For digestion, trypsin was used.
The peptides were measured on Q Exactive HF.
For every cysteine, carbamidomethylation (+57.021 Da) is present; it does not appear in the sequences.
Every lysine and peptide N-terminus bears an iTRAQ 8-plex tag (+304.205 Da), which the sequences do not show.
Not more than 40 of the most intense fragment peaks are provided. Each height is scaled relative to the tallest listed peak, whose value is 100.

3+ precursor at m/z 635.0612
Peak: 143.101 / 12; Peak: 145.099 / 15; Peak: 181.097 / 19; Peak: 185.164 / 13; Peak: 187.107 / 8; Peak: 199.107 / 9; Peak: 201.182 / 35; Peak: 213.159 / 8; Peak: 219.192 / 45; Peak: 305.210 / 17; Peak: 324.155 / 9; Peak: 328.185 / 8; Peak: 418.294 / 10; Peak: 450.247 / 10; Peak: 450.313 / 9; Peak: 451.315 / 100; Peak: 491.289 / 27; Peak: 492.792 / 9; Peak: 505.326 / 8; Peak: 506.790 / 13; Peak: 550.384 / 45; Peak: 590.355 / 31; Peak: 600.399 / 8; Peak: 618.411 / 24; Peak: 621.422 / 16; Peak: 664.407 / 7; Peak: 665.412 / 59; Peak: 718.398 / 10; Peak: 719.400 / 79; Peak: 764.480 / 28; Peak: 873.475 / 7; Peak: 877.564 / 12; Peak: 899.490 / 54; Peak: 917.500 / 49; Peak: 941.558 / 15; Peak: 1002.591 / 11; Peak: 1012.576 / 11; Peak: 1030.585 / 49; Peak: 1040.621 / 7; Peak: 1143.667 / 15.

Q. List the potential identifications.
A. LSLPPEVLEGIK
ID confidence: near certain
Close rivals: none

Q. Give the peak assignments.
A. tag ion at 305.210, internal PPE at 324.155, b1 at 418.294, y1 at 451.315, b2 at 505.326, b3-H2O at 600.399, b3 at 618.411, y3 at 621.422, b6 at 941.558, b7 at 1040.621

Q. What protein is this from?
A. Putative HEAT repeat-containing protein 3-like (C7M84_002317, A0A3R7MCI3), residues 362 to 373.

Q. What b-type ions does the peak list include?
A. b1, b2, b3, b6 and b7.